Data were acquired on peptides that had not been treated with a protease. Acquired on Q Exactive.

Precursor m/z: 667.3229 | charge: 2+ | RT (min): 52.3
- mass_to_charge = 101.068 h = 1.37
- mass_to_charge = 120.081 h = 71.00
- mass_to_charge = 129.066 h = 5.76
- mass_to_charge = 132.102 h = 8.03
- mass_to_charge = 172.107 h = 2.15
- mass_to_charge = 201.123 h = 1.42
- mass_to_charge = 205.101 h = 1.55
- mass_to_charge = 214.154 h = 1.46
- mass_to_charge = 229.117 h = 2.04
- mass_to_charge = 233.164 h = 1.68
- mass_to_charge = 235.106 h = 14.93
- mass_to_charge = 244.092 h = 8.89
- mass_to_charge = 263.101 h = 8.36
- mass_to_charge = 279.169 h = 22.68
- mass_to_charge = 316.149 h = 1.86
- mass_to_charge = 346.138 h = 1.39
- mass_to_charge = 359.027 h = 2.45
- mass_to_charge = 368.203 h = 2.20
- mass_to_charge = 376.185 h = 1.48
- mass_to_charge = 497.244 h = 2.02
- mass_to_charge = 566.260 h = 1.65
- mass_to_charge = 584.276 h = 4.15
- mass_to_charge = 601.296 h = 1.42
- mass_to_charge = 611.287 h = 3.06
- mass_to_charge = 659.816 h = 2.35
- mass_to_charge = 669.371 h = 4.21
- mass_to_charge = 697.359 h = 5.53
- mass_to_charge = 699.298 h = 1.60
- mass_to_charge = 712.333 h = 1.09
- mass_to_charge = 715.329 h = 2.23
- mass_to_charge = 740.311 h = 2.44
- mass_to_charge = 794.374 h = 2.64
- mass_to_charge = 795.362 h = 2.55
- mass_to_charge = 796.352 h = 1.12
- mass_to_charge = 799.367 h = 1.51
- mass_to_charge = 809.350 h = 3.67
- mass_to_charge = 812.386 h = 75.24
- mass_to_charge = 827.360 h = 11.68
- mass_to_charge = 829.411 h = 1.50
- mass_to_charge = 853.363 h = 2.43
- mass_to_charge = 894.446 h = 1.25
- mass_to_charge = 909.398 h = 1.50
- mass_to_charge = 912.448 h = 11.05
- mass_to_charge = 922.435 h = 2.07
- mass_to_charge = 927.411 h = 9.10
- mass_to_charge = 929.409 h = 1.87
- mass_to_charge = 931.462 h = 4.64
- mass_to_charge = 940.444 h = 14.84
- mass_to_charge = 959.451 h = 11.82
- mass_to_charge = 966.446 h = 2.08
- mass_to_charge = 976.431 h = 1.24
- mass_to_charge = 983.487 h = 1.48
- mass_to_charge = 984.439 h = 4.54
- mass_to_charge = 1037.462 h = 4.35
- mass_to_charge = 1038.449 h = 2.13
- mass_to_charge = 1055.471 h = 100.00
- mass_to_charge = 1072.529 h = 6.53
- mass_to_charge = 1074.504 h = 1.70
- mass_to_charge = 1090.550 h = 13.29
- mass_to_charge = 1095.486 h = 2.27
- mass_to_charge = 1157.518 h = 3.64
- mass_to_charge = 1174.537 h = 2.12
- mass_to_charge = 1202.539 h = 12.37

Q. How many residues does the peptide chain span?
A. 12 residues.

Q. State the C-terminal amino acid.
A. L/I, leucine or isoleucine.

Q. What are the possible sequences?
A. AGDPNRESLDFL
Conf.: high, 99%

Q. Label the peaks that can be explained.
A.
b10 1055.471
imm. F 120.081
y2 279.169
internal DF-CO 235.106
b9 940.444
y9 1090.550
b11 1202.539
b8 827.360
a9 912.448
b3 244.092
internal DF 263.101
y1 132.102
y9-H2O 1072.529
b2 129.066
internal PNRESL 697.359
b10-H2O 1037.462
internal PNRES 584.276
b8-H2O 809.350
b6 611.287
internal PNR 368.203
b10-NH3 1038.449
a11 1174.537
b9-H2O 922.435
internal LD 229.117
internal PNRE 497.244
internal SLD 316.149
a8 799.367
y3-H2O 376.185
internal SL 201.123

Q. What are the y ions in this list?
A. y1, y2 and y9.

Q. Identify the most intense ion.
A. mz=1055.471; ion=b10; description=the first 10 residues (AGDPNRESLD), charge 1+